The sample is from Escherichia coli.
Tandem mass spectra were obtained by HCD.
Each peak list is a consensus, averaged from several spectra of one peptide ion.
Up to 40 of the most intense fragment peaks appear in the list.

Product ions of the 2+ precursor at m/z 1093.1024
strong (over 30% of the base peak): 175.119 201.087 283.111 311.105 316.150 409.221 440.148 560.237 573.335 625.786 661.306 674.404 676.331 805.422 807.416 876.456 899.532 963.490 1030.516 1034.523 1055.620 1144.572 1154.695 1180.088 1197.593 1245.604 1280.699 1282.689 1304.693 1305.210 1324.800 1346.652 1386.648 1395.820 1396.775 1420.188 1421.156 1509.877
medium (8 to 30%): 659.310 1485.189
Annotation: 573.335 [y5], 899.532 [y8 +NLV], 1055.620 [y9 +K[Formyl]], 1154.695 [y10 +V], 1324.800 [y12 +GI], 1395.820 [y13 +A], 1509.877 [y14 +N], 316.150 [b3 +SDL], 676.331 [b6 +FNV], 560.237 [b5-NH3], 659.310 [b6-NH3]
Top candidate: SDLFNVNAGIVK[Formyl]NLVQQVAK (fairly confident, 90%)
Chemical formula: C97H161N27O30; Share of listed intensity explained: 31%; Protein match: Malate dehydrogenase (mdh, P61889); Position in protein: 88-107; Order taken from the database: S1-L3, F4-V6, G9-I10, N13-V15, Q16-K20